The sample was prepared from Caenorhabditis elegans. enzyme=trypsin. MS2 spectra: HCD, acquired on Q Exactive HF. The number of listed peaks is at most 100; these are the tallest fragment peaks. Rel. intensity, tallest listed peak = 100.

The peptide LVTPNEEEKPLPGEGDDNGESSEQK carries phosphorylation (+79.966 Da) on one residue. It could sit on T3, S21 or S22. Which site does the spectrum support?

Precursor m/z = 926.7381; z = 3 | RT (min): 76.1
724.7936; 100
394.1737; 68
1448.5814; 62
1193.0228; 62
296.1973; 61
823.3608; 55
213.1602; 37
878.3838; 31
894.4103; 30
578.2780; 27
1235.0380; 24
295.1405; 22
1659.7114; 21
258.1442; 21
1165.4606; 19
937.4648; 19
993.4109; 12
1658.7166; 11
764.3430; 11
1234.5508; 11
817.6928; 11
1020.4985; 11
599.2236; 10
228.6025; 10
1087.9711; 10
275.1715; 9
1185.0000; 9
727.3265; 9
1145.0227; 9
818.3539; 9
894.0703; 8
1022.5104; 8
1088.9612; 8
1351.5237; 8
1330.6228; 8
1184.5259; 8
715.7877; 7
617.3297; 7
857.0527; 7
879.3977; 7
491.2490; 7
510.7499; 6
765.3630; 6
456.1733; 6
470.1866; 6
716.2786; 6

The modification is assigned to T3: LVT(ph)PNEEEKPLPGEGDDNGESSEQK. Localization to T3 is in line with b3 at 394.1737, y14(2+) at 724.7936 and y14 at 1448.5814; localization to S21 is not. The ions b3 at 394.1737, y14(2+) at 724.7936 and y14 at 1448.5814 fit T3 and not S22.

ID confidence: 0.99
What each peak is:
275.1715: y2
491.2490: y4
578.2780: y5
764.3430: y7
878.3838: y8
993.4109: y9
1165.4606: y11
1351.5237: y13
1448.5814: y14
724.7936: y14(2+)
1658.7166: y16
1193.0228: y22(2+)
213.1602: b2
394.1737: b3
1330.6228: b11
258.1442: y2-17
715.7877: y14-18(2+)
716.2786: y14-17(2+)
1234.5508: y23-98(2+)
296.1973: b3-98
1022.5104: b9-98
894.0703: precursor-98(3+)
456.1733: int(PGEGD)
470.1866: int(PNEE)
727.3265: int(PNEEEK)
1659.7114: y16+i